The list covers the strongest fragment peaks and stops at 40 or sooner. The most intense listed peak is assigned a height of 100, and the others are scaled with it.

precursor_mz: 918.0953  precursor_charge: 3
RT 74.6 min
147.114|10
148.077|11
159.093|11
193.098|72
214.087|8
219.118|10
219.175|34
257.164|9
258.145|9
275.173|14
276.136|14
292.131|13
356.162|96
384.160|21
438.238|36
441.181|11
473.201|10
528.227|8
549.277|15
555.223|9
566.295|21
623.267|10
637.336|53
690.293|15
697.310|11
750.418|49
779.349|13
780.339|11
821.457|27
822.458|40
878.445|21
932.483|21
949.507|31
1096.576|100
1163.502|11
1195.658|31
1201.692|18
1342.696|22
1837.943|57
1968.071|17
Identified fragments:
y(1)	147.114
y(2)	275.173
y(3)	438.238
y(4)	566.295
y(5)	637.336
y(6)	750.418
y(7)	821.457
y(8)	949.507
y(9)	1096.576
y(10)	1195.658
y(11)	1342.696
b(2)	384.160
b(3)	441.181
b(5)	555.223
y(2)-H2O	257.164
y(2)-NH3	258.145
y(4)-NH3	549.277
y(8)-NH3	932.483
a(1)	193.098
a(2)	356.162
internal FQ	276.136
internal QY	292.131
Proposed peptide: [+57.0215]-YYGGGYGSTQATFM[+15.9949]VFQALAQYQK
ID confidence: 0.70
Precursor neutral mass: 2751.264 Da

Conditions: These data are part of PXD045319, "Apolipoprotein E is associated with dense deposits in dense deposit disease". Organism(s): Homo sapiens. Sample conditions: material: laser-microdissected glomeruli (FFPE kidney biopsy); clinical group: C3 glomerulonephritis. The enzyme used for digestion was trypsin.